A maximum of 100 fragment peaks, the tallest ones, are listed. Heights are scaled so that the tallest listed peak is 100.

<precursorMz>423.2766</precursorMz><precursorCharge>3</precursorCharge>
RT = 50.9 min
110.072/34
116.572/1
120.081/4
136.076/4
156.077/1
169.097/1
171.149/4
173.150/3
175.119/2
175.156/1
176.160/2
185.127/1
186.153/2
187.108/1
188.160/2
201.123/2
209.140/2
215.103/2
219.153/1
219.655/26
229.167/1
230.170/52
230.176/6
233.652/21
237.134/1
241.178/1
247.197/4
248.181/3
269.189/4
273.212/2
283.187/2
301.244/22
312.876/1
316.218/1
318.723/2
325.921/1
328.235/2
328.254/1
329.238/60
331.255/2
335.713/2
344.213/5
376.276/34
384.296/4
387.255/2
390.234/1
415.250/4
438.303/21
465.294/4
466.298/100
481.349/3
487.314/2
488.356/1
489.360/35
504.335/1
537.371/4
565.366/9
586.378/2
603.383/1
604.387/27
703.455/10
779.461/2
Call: [+229.1629]-VHVVDLK[+229.1629] 99%
Modified residues: a TMT 6/10/11-plex tag on the N-terminus and a TMT 6/10/11-plex tag on K7
Formula: C53[13C]8H104N12[15N]2O14
Calculated monoisotopic mass: 1266.8066 Da
Explained intensity: 78%
Source protein: Ubiquitin carboxyl-terminal hydrolase 47 (USP47, Q96K76)
Position in protein: 718-724
Precursor neutral mass: 1266.808 Da
Stretches of unproven order: none
Fragment matches:
* 110.072 = immonium H
* 187.108 = internal-VD-CO
* 209.140 = internal-HV-CO
* 215.103 = internal-VD
* 230.170 = whole tag
* 233.652 = b2++
* 237.134 = internal-HV
* 283.187 = b3++
* 301.244 = a1
* 329.238 = b1
* 376.276 = y1
* 390.234 = b5++
* 438.303 = a2
* 466.298 = b2
* 489.360 = y2
* 537.371 = a3
* 565.366 = b3
* 586.378 = y3-H2O
* 604.387 = y3
* 703.455 = y4
* 779.461 = b5

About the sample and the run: Organism: Homo sapiens. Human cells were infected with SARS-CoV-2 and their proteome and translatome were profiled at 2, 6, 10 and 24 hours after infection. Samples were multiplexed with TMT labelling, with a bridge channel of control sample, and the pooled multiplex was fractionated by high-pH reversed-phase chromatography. Experimental condition: run type: fraction series; material: cells; fraction: 6. Digestion protease: trypsin. Instrument: Q Exactive HF (fragmentation by HCD).